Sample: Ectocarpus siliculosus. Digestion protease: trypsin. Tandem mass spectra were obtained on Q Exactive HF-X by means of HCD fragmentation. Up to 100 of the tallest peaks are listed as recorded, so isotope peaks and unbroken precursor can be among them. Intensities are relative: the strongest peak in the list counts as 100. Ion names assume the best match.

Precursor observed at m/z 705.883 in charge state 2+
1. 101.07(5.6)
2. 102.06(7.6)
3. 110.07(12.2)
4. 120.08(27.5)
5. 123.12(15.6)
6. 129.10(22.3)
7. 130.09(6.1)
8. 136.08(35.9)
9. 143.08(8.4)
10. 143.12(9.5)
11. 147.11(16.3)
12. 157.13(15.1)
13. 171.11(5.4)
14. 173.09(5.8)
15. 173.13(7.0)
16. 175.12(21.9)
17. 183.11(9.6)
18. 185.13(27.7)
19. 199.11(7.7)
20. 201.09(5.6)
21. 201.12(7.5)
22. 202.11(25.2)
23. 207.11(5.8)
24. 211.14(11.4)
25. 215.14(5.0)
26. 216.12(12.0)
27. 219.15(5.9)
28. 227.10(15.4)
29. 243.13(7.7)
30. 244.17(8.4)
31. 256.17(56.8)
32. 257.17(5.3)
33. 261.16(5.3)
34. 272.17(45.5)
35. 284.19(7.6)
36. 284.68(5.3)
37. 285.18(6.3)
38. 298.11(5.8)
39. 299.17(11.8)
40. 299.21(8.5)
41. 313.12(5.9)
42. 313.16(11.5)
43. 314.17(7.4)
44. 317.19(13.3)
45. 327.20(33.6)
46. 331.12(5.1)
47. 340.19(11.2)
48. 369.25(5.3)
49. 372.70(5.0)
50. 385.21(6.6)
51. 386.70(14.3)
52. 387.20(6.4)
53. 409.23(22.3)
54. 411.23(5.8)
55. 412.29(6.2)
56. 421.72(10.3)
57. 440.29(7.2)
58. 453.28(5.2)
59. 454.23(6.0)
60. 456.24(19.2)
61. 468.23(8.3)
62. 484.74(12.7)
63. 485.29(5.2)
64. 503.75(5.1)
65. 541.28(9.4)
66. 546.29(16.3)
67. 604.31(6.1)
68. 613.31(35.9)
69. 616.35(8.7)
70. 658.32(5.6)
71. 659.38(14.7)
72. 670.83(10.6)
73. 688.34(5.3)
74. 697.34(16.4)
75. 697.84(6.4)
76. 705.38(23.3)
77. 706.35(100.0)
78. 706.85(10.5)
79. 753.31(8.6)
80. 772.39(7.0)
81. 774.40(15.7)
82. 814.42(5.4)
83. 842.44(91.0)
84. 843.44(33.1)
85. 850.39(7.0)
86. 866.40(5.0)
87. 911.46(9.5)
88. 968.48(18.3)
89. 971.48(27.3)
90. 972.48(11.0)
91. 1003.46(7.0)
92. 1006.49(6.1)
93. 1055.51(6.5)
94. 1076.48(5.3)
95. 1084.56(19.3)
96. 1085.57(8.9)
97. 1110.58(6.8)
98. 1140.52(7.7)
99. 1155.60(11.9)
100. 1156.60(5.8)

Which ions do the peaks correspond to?
175.12 is y1; 317.19 is y3; 842.44 is y8; 421.72 is y8^2; 971.48 is y9; 1084.56 is y10; 1155.60 is y11; 143.08 is b2; 256.17 is b3; 327.20 is b4; 440.29 is b5; 299.21 is a4; 412.29 is a5; 314.17 is int(ALE); 340.19 is int(LEP); 369.25 is int(ALAL); 102.06 is Imm-E; 257.17 is b3 isotope; 843.44 is y8 isotope; 972.48 is y9 isotope; 1085.57 is y10 isotope; 1156.60 is y11 isotope

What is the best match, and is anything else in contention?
{"AALALEPEALDAAR": 0.99}